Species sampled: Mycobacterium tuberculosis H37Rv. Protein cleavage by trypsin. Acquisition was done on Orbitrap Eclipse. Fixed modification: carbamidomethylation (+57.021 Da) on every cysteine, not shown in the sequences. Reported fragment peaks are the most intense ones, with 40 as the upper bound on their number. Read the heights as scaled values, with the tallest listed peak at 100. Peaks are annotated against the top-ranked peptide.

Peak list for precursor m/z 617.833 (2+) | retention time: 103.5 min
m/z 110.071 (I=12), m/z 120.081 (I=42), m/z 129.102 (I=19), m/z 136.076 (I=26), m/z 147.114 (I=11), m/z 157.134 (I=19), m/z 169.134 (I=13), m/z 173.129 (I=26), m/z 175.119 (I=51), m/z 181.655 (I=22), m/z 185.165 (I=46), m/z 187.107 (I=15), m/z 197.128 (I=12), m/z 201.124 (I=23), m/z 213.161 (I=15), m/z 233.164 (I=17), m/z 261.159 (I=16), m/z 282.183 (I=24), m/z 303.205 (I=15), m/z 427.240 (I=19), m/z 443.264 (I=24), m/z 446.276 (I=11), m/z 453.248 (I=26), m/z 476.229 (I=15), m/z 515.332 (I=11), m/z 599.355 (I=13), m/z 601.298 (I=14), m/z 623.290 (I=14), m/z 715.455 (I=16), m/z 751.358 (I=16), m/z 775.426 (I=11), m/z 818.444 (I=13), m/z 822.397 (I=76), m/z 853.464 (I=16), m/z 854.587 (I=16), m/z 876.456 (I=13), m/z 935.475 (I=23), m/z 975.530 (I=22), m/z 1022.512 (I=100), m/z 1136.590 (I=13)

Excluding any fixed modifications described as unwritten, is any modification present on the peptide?
Modifications to report: none.

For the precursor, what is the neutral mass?
The value is 1233.651 Da, the product of (m/z − 1.00728) and 2.

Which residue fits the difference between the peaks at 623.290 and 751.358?
The two peaks differ by 128.068; this matches glutamine (Q), residue mass 128.059.

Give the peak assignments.
y8: 1022.51
y6: 822.40
y1: 175.12
a2: 185.17
imm F: 120.08
internal LS-CO: 173.13
b3-H2O: 282.18
internal LS: 201.12
y7: 935.48
y5: 751.36
y3: 476.23
b2: 213.16
y4: 623.29

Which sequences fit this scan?
1) VLSIAQFWDR - 0.99

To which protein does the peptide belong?
L-lysine N6-monooxygenase MbtG (mbtG, P9WKF7), residues 181 to 190.

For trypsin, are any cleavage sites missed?
None present.

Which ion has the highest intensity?
The ion observed at m/z 1022.512 is y8. It represents the last 8 residues (SIAQFWDR), charge 1+.

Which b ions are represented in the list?
b2.